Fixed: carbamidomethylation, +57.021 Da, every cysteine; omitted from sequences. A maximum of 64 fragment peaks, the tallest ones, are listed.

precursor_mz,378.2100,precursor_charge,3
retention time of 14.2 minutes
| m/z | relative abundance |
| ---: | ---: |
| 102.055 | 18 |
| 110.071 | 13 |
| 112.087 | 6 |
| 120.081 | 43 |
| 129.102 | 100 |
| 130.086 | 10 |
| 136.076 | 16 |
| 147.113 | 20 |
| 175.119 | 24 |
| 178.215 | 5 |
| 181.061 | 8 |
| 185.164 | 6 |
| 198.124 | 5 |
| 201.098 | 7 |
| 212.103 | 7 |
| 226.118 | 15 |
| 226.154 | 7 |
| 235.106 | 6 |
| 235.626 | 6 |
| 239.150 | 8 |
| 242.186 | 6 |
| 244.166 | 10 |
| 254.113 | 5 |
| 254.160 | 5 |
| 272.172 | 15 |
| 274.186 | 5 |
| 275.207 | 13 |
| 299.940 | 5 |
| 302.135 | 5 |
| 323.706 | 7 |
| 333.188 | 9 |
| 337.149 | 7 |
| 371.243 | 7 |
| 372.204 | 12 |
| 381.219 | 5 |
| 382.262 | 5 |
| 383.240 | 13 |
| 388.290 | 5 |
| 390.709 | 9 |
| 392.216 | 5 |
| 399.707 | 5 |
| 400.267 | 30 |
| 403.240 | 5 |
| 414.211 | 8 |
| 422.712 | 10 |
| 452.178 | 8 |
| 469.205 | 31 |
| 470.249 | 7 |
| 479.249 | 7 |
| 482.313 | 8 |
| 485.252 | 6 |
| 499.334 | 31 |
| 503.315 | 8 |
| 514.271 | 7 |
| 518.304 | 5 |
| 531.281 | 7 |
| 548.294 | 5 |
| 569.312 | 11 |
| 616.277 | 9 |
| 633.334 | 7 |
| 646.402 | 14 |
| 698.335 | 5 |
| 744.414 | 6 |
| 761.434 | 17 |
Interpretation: ENKDFVRPK - very strong
Modified residues: none
Chemical formula: C50H81N15O15
Precursor mass error: +4.0 ppm
Neutral mass: 1131.608 Da
Order taken from the database: E1-K3
Identified fragments:
* 129.10 = y(1)-H2O
* 120.08 = Imm-F
* 469.21 = b(4)-H2O
* 499.33 = y(4)
* 400.27 = y(3)
* 147.11 = y(1)
* 102.06 = a(1)
* 761.43 = y(6)
* 646.40 = y(5)
* 383.24 = y(3)-NH3
* 372.20 = prec-H2O³⁺
* 130.09 = y(1)-NH3
* 244.17 = y(2)
* 616.28 = b(5)-H2O
* 482.31 = y(4)-NH3
* 226.15 = y(2)-H2O
* 323.71 = y(5)²⁺
* 112.09 = Imm-R-NH3
* 235.11 = b(4)-H2O²⁺
* 381.22 = y(6)²⁺

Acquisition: The sample: run type: standard. Fragmentation type: HCD. The sample consists of synthetic peptides.